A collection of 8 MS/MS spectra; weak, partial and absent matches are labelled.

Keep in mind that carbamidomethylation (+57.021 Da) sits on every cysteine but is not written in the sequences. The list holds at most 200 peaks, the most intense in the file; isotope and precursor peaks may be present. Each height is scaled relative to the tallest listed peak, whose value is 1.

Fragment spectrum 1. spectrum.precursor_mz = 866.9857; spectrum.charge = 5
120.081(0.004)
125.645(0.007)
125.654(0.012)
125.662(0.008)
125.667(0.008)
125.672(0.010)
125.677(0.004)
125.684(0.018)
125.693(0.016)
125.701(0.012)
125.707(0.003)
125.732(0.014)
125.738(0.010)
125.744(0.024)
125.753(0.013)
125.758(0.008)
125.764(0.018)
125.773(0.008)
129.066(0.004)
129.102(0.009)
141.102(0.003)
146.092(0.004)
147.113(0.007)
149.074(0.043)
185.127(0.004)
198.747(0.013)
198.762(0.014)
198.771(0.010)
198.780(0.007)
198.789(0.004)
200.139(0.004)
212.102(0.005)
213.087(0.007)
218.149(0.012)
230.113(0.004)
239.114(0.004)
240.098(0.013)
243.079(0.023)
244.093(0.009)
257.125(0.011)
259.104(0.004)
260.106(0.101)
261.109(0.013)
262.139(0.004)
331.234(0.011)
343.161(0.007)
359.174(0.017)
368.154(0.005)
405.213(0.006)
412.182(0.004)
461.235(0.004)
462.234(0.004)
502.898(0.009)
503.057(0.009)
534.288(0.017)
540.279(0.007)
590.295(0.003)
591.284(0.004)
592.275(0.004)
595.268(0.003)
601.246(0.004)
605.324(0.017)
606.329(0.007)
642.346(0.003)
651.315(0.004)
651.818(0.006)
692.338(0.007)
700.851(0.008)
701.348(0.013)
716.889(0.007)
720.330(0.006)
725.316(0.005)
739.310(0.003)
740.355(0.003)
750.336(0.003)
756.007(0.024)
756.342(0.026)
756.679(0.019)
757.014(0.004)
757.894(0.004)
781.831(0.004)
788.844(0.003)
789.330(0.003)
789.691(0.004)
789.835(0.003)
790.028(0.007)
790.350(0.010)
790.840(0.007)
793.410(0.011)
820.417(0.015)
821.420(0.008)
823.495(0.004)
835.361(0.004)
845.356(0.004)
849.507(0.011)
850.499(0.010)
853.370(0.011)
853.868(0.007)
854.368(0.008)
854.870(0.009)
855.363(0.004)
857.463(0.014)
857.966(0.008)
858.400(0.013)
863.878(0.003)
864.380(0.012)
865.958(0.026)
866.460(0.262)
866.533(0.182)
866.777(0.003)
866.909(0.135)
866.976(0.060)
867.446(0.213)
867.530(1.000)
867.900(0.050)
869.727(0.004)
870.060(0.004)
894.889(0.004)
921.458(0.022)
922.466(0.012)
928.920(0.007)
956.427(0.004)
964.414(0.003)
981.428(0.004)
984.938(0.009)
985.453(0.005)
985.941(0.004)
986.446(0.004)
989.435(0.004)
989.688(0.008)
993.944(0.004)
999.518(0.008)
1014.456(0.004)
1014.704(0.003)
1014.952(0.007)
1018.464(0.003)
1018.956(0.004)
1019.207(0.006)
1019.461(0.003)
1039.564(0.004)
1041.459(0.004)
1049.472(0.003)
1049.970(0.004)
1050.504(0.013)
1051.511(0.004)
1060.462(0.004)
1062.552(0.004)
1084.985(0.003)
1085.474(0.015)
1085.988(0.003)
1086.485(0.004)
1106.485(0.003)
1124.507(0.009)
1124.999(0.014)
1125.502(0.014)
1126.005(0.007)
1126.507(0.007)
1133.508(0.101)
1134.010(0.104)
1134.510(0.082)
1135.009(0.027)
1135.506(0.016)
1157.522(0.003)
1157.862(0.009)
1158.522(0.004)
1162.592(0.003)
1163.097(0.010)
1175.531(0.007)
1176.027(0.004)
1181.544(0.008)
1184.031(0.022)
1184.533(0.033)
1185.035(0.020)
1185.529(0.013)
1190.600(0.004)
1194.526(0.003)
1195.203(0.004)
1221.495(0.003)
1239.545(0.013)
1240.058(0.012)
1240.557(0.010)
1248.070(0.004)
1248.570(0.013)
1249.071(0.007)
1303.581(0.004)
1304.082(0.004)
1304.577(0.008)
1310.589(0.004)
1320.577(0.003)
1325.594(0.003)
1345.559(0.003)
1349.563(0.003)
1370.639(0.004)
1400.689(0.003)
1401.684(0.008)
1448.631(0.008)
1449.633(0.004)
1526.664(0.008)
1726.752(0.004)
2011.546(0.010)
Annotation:
y1 +K 147.113
y2 +D 262.139
y5 +GSK 534.288
y6 +A 605.324
y8 +SQ 820.417
y9 +T 921.458
y9^2+ 461.235
y10 +E 1050.504
y11 +M 1181.544
y12 +E 1310.589
y14 +SE 1526.664
y16 +AE 1726.752
y16^2+ 863.878
y18^2+ +NK 984.938
y19^2+ +E 1049.472
y20^2+ +A 1084.985
y21^2+ +P 1133.508
y21^3+ 756.007
y22^2+ +T 1184.031
y22^3+ 789.691
y23^2+ +Q 1248.070
y31^3+ 1157.522
b2 +MQ 260.106
b3 +V 359.174
y1-H2O 129.102
y21-H2O^2+ 1124.507
y21-NH3^2+ 1124.999
y23-NH3^2+ 1239.545
y24-NH3^2+ 1303.581
b2-NH3 243.079
b13-NH3^2+ 781.831
b14-H2O^2+ 845.356
int(AG) 129.066
int(KA) 200.139
int(QT-H2O) 212.102
int(QT) 230.113
int(DQ) 244.093
int(QQ) 257.125
int(QVD) 343.161
int(PAEN) 412.182
int(PAENK) 540.279
int(PHVEE) 592.275
int(PHVEEQ) 720.330
b2 13C 261.109
y6 13C 606.329
y21^3+ 13C 756.342
y21^3+ 13C2 756.679
y21^3+ 13C3 757.014
y22^3+ 13C 790.028
y8 13C 821.420
y16^2+ 13C 864.380
y9 13C 922.466
y19^2+ 13C 1049.970
y10 13C 1051.511
y21-NH3^2+ 13C 1125.502
y21-NH3^2+ 13C2 1126.005
y21-NH3^2+ 13C3 1126.507
y21^2+ 13C 1134.010
y21^2+ 13C2 1134.510
y21^2+ 13C3 1135.009
y31^3+ 13C 1157.862
y22^2+ 13C 1184.533
y22^2+ 13C2 1185.035
y22^2+ 13C3 1185.529
y23^2+ 13C 1248.570
y23^2+ 13C2 1249.071
y24-NH3^2+ 13C 1304.082
y24-NH3^2+ 13C2 1304.577
Suggested sequence: MQVDQEEPHVEEQQQQTPAENKAESEEMETSQAGSKDK with an M+1 precursor
P(correct): 80%

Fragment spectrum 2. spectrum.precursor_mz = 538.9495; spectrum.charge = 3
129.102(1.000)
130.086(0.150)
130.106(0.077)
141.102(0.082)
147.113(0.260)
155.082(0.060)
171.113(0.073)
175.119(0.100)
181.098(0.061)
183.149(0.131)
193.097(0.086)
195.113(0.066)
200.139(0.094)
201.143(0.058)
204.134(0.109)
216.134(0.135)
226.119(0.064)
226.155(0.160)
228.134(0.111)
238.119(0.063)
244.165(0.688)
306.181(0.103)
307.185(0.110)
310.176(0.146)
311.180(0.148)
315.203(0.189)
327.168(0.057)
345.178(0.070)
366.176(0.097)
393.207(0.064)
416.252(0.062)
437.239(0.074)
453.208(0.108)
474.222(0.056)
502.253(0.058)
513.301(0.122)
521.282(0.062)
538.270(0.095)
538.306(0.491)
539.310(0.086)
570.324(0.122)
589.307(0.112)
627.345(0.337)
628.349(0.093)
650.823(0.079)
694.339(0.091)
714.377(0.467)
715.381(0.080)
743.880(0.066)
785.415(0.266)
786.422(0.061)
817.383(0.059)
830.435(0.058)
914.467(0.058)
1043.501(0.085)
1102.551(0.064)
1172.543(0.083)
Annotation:
y1 +K 147.113
y2 +P 244.165
y4 +TA 416.252
y5 +P 513.301
y6 +G 570.324
y7 +G 627.345
y8 +S 714.377
y9 +A 785.415
y9^2+ 393.207
y10 +E 914.467
y11 +E 1043.501
y12 +Q(deam) 1172.543
y14^2+ +SK 694.339
y15^2+ +V 743.880
b3 +KVS 315.203
b13^2+ 650.823
y1-H2O 129.102
y1-NH3 130.086
y2-H2O 226.155
int(GP) 155.082
int(SK) 216.134
int(GPTA) 327.168
int(SKQ(deam)) 345.178
int(SKQ(deam)E) 474.222
y1-H2O 13C 130.106
y7 13C 628.349
y8 13C 715.381
y9 13C 786.422
Suggested sequence: KVSKQ(deam)EEASGGPTAPK
P(correct): 99%

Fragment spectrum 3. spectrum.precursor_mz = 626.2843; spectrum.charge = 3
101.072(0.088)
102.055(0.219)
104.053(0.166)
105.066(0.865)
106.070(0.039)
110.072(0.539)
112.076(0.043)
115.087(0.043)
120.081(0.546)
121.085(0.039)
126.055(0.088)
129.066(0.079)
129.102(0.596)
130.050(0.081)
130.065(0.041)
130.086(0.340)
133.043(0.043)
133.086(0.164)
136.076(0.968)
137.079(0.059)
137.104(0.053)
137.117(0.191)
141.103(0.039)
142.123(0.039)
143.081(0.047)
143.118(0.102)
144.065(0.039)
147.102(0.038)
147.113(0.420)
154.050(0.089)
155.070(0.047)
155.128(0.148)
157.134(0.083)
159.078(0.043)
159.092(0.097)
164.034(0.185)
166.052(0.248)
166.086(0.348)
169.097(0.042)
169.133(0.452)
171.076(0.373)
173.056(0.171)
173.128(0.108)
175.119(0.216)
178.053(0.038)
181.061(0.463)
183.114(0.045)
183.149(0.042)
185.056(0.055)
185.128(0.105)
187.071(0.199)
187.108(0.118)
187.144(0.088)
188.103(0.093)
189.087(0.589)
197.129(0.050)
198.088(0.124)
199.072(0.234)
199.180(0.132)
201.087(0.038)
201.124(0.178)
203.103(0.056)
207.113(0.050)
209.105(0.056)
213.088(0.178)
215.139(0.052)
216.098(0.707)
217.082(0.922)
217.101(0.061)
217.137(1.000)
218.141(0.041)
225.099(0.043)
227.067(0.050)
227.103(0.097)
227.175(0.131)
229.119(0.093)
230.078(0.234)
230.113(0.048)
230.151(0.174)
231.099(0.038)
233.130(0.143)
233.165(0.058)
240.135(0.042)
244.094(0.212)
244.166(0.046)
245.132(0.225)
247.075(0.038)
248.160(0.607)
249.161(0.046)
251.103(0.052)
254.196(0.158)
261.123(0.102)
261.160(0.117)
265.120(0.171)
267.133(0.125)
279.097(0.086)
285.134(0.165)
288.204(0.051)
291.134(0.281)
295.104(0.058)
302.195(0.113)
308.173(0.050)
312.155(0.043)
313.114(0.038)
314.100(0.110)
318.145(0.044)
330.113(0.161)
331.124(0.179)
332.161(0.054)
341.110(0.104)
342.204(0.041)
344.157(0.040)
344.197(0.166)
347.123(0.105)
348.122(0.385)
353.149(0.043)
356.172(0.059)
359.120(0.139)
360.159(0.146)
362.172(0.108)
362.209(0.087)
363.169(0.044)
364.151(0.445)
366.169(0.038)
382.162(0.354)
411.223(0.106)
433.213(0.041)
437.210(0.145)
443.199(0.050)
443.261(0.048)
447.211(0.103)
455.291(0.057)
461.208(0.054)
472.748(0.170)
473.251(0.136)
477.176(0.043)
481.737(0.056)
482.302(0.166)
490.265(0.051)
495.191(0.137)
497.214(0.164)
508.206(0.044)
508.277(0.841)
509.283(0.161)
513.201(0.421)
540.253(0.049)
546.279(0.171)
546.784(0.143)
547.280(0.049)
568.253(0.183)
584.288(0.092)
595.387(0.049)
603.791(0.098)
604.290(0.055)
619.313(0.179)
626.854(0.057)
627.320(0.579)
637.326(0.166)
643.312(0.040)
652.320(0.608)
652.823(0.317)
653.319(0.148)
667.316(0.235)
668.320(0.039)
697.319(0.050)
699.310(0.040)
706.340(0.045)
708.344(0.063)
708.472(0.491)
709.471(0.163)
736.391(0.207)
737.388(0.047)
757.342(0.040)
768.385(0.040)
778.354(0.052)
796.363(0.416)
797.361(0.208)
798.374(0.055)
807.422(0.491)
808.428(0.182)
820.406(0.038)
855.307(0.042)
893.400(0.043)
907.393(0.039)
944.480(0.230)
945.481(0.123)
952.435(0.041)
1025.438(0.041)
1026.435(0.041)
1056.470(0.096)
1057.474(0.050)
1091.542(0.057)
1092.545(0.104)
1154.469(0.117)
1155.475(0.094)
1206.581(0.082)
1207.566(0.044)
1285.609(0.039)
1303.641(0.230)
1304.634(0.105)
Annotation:
y1 +K 147.113
y2 +T 248.160
y3 +Y 411.223
y4 +P 508.277
y5 +E 637.326
y6 +V 736.391
y7 +A 807.422
y8 +H 944.480
y8^2+ 472.748
y9 +F 1091.542
y9^2+ 546.279
y10 +D 1206.581
y10^2+ 603.791
y11 +P 1303.641
y11^2+ 652.320
b2 +SQ 216.098
b3 +N(deam) 331.124
y1-H2O 129.102
y1-NH3 130.086
y2-H2O 230.151
y4-H2O 490.265
y5-H2O 619.313
y11-H2O 1285.609
y11-H2O^2+ 643.312
b2-H2O 198.088
b2-NH3 199.072
b3-H2O 313.114
b3-NH3 314.100
a2 188.103
int(N(deam)GG) 230.078
int(GGE) 244.094
int(HAV) 308.173
int(FHA) 356.172
int(N(deam)GGE) 359.120
int(PYT) 362.172
int(PDFH) 497.214
int(PDFHA) 568.253
int(PDFHAV) 667.316
imm Q 101.072
imm E 102.055
imm H 110.072
imm F 120.081
imm Y 136.076
imm F 13C 121.085
imm Y 13C 137.079
b2 13C 217.101
y2 13C 249.161
y8^2+ 13C 473.251
y4 13C 509.283
y9^2+ 13C 546.784
y10^2+ 13C 604.290
y11^2+ 13C 652.823
y11^2+ 13C2 653.319
int(PDFHAV) 13C 668.320
y6 13C 737.388
y7 13C 808.428
y8 13C 945.481
y11 13C 1304.634
Suggested sequence: SQN(deam)GGEPDFHAVEPYTK
P(correct): 95%

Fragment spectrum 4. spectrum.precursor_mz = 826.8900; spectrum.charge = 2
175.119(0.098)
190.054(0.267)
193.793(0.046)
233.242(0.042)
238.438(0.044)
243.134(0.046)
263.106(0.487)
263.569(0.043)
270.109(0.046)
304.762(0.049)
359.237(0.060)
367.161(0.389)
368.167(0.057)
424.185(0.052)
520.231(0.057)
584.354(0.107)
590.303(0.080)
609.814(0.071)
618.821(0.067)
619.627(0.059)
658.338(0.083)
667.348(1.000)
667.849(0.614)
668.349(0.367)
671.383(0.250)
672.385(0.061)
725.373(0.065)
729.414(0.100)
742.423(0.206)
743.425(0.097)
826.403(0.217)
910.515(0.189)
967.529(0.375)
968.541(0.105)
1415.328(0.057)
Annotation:
y1 +R 175.119
y3 +AI 359.237
y6 +GPA 584.354
y7 +S 671.383
y8 +A 742.423
y10 +PA 910.515
y11 +G 967.529
y13^2+ +PD 590.303
y14^2+ +G 618.821
y15^2+ +P 667.348
y14-H2O^2+ 609.814
y15-H2O^2+ 658.338
int(GPD) 270.109
int(PGPD) 367.161
int(PGPDG) 424.185
int(PGPD) 13C 368.167
y15^2+ 13C 667.849
y15^2+ 13C2 668.349
y7 13C 672.385
y8 13C 743.425
y11 13C 968.541
Suggested sequence: (carb)-M(ox)EPGPDGPAASGPAAIR
P(correct): 99%

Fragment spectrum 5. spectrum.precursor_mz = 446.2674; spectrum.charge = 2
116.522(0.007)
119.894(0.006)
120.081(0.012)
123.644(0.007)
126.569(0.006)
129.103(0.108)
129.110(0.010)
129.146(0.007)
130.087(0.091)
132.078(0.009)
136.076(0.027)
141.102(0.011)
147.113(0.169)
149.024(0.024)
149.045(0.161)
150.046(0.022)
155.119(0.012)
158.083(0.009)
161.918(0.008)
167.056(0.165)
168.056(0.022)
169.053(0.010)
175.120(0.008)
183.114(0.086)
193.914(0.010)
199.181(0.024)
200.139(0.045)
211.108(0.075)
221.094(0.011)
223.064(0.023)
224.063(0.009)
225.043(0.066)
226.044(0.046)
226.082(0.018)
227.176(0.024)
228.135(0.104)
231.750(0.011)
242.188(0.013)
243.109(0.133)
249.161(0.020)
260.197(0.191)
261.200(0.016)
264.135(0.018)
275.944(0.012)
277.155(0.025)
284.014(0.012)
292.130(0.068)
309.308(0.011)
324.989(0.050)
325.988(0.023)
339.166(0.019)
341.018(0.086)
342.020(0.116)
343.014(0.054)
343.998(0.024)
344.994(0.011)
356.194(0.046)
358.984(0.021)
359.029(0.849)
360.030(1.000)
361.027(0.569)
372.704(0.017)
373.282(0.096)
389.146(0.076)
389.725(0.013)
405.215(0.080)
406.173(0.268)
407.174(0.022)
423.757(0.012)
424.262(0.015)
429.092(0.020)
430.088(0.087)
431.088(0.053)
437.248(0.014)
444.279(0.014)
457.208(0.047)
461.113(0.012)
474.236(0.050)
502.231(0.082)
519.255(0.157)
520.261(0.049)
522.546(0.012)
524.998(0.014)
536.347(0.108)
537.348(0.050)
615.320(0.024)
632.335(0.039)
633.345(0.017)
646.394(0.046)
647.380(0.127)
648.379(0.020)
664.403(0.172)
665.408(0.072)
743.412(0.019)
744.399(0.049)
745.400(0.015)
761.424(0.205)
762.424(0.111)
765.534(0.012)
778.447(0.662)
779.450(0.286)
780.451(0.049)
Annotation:
y1 +K 147.113
y2 +I 260.197
y3 +I 373.282
y4 +Y 536.347
y5 +Q 664.403
y6 +N 778.447
y6^2+ 389.725
b2 +IN 228.135
b3 +Q 356.194
b4 +Y 519.255
b5 +I 632.335
y1-H2O 129.103
y1-NH3 130.087
y2-H2O 242.188
y5-NH3 647.380
y6-NH3 761.424
b2-NH3 211.108
b3-NH3 339.166
b4-NH3 502.231
b5-NH3 615.320
a2 200.139
int(QYI) 405.215
int(NQY) 406.173
imm Y 136.076
y2 13C 261.200
int(NQY) 13C 407.174
b4 13C 520.261
y4 13C 537.348
y5-NH3 13C 648.379
y5 13C 665.408
y6-NH3 13C 762.424
y6 13C 779.450
y6 13C2 780.451
Suggested sequence: INQYIIK
P(correct): 99%

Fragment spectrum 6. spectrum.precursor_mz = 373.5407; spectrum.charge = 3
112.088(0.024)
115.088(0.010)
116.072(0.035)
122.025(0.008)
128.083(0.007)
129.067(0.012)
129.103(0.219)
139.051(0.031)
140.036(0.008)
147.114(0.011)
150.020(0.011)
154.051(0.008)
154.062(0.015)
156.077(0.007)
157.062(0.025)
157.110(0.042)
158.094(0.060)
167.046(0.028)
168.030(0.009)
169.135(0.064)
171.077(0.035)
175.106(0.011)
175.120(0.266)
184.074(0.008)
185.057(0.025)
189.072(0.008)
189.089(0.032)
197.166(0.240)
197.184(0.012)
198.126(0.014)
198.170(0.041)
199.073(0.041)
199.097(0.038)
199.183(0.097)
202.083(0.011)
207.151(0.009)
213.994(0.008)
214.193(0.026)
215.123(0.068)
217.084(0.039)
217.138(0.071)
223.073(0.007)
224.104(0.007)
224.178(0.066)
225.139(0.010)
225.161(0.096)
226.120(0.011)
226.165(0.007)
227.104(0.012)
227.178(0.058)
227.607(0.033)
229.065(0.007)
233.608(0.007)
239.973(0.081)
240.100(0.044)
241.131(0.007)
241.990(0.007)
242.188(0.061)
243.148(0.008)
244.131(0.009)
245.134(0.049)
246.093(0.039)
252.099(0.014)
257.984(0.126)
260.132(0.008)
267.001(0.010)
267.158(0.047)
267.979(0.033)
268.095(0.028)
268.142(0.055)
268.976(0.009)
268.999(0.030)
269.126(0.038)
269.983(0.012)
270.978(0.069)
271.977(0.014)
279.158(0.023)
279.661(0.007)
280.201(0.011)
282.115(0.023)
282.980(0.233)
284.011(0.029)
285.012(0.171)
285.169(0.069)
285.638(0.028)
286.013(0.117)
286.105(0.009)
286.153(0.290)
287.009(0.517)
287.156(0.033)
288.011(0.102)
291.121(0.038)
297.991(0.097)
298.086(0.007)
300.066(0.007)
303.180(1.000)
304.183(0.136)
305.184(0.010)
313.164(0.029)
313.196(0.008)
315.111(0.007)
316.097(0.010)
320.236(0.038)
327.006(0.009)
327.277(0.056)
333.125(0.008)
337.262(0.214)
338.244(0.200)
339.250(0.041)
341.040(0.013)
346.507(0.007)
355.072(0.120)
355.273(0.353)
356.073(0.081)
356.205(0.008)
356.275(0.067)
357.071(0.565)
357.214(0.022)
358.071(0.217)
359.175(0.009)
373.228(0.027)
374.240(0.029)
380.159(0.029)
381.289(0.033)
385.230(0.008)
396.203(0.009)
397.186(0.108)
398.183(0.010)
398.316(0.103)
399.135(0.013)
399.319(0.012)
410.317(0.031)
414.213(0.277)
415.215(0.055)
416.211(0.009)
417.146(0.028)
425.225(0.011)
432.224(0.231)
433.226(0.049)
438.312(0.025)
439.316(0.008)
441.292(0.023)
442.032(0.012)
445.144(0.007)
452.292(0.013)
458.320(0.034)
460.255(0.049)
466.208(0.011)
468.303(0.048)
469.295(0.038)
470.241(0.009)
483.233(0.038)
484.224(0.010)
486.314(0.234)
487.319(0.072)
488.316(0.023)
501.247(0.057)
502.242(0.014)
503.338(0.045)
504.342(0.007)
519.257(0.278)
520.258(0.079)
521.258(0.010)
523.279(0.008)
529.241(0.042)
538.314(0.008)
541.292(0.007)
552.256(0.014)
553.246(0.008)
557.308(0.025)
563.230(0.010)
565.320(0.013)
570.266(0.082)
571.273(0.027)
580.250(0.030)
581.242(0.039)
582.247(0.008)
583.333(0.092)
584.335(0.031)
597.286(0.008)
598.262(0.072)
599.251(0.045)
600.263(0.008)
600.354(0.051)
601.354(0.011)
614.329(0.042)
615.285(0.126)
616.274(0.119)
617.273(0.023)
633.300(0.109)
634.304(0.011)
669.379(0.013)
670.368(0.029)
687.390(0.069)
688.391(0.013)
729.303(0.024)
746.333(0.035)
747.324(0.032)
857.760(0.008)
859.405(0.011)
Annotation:
y1 +R 175.120
y2 +Q 303.180
y3 +E 432.224
y4 +S 519.257
y4^2+ 260.132
y5 +N 633.300
b2 +KL 242.188
b3 +L 355.273
b4 +M 486.314
b5 +N 600.354
b6 +S 687.390
y1-H2O 157.110
y1-NH3 158.094
y2-H2O 285.169
y2-NH3 286.153
y3-H2O 414.213
y4-H2O 501.247
y5-H2O 615.285
y5-NH3 616.274
y6-H2O 746.333
b2-H2O 224.178
b2-NH3 225.161
b3-H2O 337.262
b3-NH3 338.244
b3-H2O^2+ 169.135
b4-H2O 468.303
b5-NH3 583.333
b6-H2O 669.379
b6-NH3 670.368
a2 214.193
a3 327.277
a4 458.320
int(NS-H2O) 184.074
int(SE-CO) 189.089
int(SE-H2O) 199.073
int(LL-CO) 199.183
int(NS) 202.083
int(SE) 217.084
int(LM-CO) 217.138
int(LL) 227.178
int(LM) 245.134
int(MN) 246.093
int(MNS) 333.125
int(LMN) 359.175
imm R-NH3 112.088
b2-NH3 13C 226.165
y2-NH3 13C 287.156
y2 13C 304.183
y2 13C2 305.184
b3-NH3 13C 339.250
b3 13C 356.275
y3-H2O 13C 415.215
y3 13C 433.226
b4 13C 487.319
y4 13C 520.258
y4 13C2 521.258
b5-NH3 13C 584.335
b5 13C 601.354
y5-NH3 13C 617.273
y5 13C 634.304
b6 13C 688.391
Suggested sequence: KLLMNSEQR
P(correct): 99%

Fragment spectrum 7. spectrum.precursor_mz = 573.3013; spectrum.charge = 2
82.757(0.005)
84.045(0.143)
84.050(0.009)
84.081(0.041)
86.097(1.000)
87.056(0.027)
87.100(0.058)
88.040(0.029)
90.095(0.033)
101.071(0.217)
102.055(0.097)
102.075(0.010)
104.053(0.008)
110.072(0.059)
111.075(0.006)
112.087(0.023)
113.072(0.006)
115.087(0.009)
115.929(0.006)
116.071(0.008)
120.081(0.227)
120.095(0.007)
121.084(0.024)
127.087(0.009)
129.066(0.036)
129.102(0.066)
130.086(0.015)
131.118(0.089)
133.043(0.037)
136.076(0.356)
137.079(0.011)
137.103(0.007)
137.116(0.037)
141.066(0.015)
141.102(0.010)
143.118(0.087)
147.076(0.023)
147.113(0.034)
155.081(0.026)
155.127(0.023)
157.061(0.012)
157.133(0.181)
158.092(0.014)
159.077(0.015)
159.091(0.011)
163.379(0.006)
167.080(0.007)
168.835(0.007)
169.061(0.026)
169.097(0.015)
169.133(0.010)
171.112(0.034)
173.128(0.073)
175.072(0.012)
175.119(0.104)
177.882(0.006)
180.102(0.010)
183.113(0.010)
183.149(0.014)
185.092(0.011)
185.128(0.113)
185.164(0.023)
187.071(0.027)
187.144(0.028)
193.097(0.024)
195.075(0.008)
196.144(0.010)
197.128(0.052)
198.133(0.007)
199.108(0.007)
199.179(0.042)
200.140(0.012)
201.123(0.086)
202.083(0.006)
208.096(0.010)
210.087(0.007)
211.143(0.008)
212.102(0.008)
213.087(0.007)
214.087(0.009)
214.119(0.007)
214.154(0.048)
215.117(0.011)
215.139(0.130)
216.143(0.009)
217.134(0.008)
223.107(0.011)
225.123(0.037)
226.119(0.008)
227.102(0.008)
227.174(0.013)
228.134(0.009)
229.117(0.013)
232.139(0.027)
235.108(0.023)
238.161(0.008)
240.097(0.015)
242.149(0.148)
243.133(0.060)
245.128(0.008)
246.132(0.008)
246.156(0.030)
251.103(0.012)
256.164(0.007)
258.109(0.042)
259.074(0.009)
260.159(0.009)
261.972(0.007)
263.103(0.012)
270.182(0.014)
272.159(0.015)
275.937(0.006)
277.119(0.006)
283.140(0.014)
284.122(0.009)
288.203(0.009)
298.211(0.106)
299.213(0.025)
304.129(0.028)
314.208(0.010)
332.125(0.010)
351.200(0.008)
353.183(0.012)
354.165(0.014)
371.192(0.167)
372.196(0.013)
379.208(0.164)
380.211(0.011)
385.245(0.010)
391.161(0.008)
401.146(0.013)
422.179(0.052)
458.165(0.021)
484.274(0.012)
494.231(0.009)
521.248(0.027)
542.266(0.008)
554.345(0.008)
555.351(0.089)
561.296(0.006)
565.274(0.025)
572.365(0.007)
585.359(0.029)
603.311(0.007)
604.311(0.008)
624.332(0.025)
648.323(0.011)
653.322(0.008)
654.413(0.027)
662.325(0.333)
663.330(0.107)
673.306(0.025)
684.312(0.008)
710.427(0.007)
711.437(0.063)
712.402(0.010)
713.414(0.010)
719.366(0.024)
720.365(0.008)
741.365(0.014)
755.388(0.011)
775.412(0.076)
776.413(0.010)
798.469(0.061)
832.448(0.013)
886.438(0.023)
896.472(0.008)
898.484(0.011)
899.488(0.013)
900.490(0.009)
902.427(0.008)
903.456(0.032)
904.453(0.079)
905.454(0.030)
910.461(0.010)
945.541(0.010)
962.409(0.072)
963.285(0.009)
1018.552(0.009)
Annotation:
y1 +R 175.119
y2 +G 232.139
y3 +F 379.208
y4 +D 494.231
y5 +A 565.274
y5^2+ 283.140
y6 +P 662.325
y7 +L 775.412
y8 +Q(deam) 904.453
b2 +LQ 242.149
b3 +Q(deam) 371.192
b4 +L 484.274
y1-NH3 158.092
y8-H2O 886.438
b2-NH3 225.123
b3-H2O 353.183
b3-NH3 354.165
a2 214.154
int(PA-CO) 141.102
int(AD-CO) 159.077
int(PA) 169.097
int(LP-CO) 183.149
int(AD) 187.071
int(LP) 211.143
int(Q(deam)L-CO) 215.139
int(DF-CO) 235.108
int(Q(deam)L) 243.133
int(QQ(deam)) 258.109
int(DF) 263.103
int(PAD) 284.122
int(ADFG) 391.161
imm Q-NH3 84.045
imm L/I 86.097
imm D 88.040
imm Q 101.071
imm R-NH3 112.087
imm F 120.081
imm L/I 13C 87.100
imm Q 13C 102.075
imm F 13C 121.084
int(Q(deam)L-CO) 13C 216.143
b3 13C 372.196
y3 13C 380.211
y6 13C 663.330
y7 13C 776.413
y8 13C 905.454
Suggested sequence: LQQ(deam)LPADFGR
P(correct): 95%

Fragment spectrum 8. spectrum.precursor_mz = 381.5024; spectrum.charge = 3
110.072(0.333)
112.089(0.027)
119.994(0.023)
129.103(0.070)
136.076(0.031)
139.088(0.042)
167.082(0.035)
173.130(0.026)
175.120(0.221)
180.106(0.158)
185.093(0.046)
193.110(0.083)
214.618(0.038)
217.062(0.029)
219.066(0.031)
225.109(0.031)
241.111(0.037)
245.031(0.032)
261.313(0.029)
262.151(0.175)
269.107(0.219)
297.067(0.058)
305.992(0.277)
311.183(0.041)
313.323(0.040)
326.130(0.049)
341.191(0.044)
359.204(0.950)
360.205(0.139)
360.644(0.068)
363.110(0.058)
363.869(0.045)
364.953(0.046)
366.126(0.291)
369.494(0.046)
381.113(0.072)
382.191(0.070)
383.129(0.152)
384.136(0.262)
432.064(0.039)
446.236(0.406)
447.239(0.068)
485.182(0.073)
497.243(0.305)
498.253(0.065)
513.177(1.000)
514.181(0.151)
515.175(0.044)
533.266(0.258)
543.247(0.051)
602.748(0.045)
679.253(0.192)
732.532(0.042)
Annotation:
y1 +R 175.120
y2 +S 262.151
y3 +P 359.204
y3^2+ 180.106
y4 +S 446.236
y5 +S 533.266
b2 +HM 269.107
b3 +D 384.136
b4 +E 513.177
y3-H2O 341.191
y4-H2O^2+ 214.618
b3-H2O 366.126
b6-H2O 679.253
a2 241.111
a4 485.182
int(PS-H2O) 167.082
int(PS) 185.093
imm H 110.072
imm R-NH3 112.089
y3 13C 360.205
y4 13C 447.239
b4 13C 514.181
Suggested sequence: HMDEPSSPSR
P(correct): 99%

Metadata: Species of origin: Homo sapiens. Digestion of the proteins employed trypsin. Fragmentation | HCD.